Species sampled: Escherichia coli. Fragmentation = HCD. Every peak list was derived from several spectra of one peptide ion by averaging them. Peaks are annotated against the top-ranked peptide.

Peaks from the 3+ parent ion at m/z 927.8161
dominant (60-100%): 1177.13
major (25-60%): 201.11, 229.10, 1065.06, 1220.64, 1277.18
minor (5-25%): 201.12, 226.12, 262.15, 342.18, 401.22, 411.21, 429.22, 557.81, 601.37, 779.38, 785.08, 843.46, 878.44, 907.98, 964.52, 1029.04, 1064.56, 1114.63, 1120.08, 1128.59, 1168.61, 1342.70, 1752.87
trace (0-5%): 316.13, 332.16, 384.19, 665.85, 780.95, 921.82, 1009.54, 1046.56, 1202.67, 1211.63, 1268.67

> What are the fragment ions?
229.10: b2; 1220.64: y21(2+); 201.11: a2; 1277.18: y22(2+); 1065.06: y18(2+) M+1; 601.37: y5; 342.18: b3; 429.22: b4; 1064.56: y18(2+); 411.21: b4-H2O; 1029.04: y17(2+); 1342.70: y23(2+); 557.81: y9(2+); 964.52: y16(2+); 1114.63: y9; 1128.59: y19(2+); 226.12: int. PQ; 843.46: y14(2+); 401.22: a4; 1168.61: y20-NH3(2+); 907.98: y15(2+); 1120.08: y19-NH3(2+); 201.12: int. LS; 1211.63: y10-H2O; 332.16: int. MLS; 921.82: precursor-H2O(3+); 1268.67: y22-NH3(2+); 384.19: int. SPQA; 665.85: y11(2+)

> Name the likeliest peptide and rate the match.
PMLSPQAELELLETDERLDALLER, 99%

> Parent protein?
Der GTPase-activating protein YihI (yihI, P0A8H6), residues 91 to 114.